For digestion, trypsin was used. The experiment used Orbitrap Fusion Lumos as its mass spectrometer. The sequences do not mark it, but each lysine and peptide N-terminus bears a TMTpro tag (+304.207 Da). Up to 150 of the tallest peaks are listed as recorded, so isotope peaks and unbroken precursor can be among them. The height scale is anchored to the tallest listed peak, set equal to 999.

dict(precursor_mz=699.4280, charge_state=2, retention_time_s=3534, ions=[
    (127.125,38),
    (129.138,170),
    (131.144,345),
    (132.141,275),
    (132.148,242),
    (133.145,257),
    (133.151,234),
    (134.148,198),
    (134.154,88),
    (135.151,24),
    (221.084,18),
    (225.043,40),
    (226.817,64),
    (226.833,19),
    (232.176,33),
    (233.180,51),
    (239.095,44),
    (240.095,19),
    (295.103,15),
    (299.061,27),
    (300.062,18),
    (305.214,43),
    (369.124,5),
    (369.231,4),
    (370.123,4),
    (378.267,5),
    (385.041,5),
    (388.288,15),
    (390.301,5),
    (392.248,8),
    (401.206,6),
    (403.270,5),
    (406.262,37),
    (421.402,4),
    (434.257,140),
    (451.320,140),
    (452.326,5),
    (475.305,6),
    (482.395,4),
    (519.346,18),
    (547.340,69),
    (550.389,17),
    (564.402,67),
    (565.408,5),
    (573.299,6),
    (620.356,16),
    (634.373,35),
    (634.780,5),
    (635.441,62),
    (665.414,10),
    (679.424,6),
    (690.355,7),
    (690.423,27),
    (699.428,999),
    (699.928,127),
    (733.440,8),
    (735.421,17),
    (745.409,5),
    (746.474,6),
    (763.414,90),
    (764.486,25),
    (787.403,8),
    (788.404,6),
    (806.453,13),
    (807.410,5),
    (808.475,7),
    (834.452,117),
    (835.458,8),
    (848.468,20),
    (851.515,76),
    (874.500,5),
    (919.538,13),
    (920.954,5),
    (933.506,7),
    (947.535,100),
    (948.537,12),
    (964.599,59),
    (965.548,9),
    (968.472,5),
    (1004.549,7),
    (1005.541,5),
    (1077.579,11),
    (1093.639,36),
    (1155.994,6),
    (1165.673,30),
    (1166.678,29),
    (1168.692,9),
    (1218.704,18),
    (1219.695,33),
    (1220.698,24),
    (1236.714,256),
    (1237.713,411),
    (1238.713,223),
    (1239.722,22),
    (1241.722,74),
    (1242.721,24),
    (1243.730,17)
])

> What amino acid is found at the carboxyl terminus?
Lysine [K].

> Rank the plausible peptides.
EISEALK (confidence 99%)

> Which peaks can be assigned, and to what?
y1 451.320
y2 564.402
y3 635.441
y4 764.486
y5 851.515
y6 964.599
b1 434.257
b2 547.340
b3 634.373
b4 763.414
b5 834.452
b6 947.535
y4-H2O 746.474
b4-H2O 745.409
a1 406.262
a2 519.346
a4 735.421
a5 806.453
a6 919.538
p-H2O++ 690.423
p++ 699.428
internal-ISEA 401.206
cleaved tag 305.214
reporter ion 127.125
reporter ion 129.138
reporter ion 131.144
reporter ion 132.141
reporter ion 132.148
reporter ion 133.145
reporter ion 133.151
reporter ion 134.148
reporter ion 134.154
reporter ion 135.151
y1 M+1 452.326
y2 M+1 565.408
p++ M+1 699.928
b5 M+1 835.458
b6 M+1 948.537

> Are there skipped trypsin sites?
Count: 0.

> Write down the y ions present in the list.
y1, y2, y3, y4, y5 and y6.

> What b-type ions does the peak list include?
b1, b2, b3, b4, b5 and b6.